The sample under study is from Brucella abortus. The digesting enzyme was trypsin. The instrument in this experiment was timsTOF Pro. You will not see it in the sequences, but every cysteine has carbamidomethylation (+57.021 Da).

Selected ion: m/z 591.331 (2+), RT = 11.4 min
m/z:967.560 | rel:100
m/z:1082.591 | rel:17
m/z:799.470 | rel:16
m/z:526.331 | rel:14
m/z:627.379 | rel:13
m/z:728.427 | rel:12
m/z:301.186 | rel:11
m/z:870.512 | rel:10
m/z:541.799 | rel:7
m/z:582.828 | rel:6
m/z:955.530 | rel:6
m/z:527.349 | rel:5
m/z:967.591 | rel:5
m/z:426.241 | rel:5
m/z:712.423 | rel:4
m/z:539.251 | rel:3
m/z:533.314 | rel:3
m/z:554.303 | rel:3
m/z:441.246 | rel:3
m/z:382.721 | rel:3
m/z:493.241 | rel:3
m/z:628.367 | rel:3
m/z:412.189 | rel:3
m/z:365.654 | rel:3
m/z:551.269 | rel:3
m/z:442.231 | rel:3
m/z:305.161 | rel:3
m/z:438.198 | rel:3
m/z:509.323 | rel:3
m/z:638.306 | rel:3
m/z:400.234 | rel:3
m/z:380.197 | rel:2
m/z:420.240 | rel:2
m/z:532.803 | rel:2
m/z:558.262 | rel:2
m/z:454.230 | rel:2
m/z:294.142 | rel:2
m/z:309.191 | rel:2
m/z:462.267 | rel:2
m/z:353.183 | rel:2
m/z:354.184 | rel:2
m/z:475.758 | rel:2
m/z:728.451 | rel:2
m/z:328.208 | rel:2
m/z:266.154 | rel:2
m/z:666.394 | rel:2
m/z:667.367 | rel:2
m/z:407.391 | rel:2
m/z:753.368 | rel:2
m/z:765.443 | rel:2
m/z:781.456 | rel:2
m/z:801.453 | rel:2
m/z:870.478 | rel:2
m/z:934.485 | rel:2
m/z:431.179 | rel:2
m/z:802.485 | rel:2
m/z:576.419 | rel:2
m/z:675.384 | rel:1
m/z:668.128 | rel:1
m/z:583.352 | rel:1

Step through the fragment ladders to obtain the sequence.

The precursor, m/z 591.331 with charge state 2+, has neutral mass 1180.647 Da.

y ladder as read from the C-terminus, with water plus a proton (19.018) as the base:
y(n) 301.186: +282.168 = a gap, not read here
y(n) 526.331: +225.145 = a gap that may be K + P (this step gives no order)
y(n) 627.379: +101.048 = T
y(n) 728.427: +101.048 = T
y(n) 799.470: +71.043 = A
y(n) 870.512: +71.042 = A
y(n) 967.560: +97.048 = P
y(n) 1082.591: +115.031 = D
The last y ion falls 99.06 short of MH+, which corresponds to V

b series, reading in from the N-terminus, initial value a proton (1.007):
b(n) 454.230: +453.223 = a gap, not read here
b(n) 753.368: +299.138 = a gap, not read here

Across the two ladders, b 753.368 to the complement of y 526.331: 97.04 = P
Across the two ladders, b 753.368 to the complement of y 301.186: 128.11 = K

The steps fix VDPAATTPK(282.168 Da), where a mass stands for residues that they leave open.

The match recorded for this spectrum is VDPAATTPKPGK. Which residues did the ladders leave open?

282.168 = PGK (calculated 282.169)
The whole peptide comes to 1180.645 Da, against 1180.647 measured.

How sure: near certain
Annotation: 294.142 [b3-H2O], 301.186 [y3], 400.234 [y8++], 441.246 [b9++], 442.231 [internal-PAATT], 454.230 [b5], 526.331 [y5], 541.799 [y11++], 582.828 [p-NH3++], 627.379 [y6], 638.306 [b7-H2O], 728.427 [y7], 753.368 [b8], 781.456 [y8-H2O], 799.470 [y8], 870.512 [y9], 967.560 [y10], 1082.591 [y11]